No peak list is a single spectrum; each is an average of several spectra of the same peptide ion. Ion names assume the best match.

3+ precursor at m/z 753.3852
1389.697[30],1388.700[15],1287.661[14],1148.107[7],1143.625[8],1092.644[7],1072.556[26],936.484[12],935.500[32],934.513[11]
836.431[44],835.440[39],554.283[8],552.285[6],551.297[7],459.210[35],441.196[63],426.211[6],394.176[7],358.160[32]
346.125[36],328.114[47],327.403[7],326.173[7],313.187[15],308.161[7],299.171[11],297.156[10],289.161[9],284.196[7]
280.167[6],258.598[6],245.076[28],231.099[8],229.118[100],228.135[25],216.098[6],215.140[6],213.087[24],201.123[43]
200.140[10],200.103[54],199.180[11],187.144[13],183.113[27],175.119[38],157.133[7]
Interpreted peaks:
- 229.118: b(2)
- 441.196: b(4)-18
- 200.103: AQ internal
- 328.114: DET-18 internal
- 836.431: y(7)
- 201.123: a(2)
- 175.119: y(1)
- 346.125: DET internal
- 459.210: b(4)
- 358.160: b(3)
- 935.500: y(8)
- 245.076: DE internal
- 1072.556: y(9)
- 228.135: QV internal
- 213.087: ET-18 internal
- 313.187: IAQ internal
- 1388.700: y(13)
- 1287.661: y(12)
- 187.144: TI-28 internal
- 299.171: AQV internal
- 200.140: QV-28 internal
- 289.161: y(2)
- 554.283: b(5)-18
- 231.099: ET internal
- 551.297: y(4)
- 216.098: GSA internal
- 215.140: TI internal
Candidate: IDETIAQVTGSAHVGN(deam)LYVNR
Conf.: about even, 60%
Runners-up: IDETIAQVTGSAHVGNLYVN(deam)R (less likely, 35%)
From protein: Bifunctional protein PutA (putA, P09546)
Protein positions: 1056-1076
Species: Escherichia coli

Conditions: The sample was sourced from Escherichia coli. Acquired with HCD fragmentation.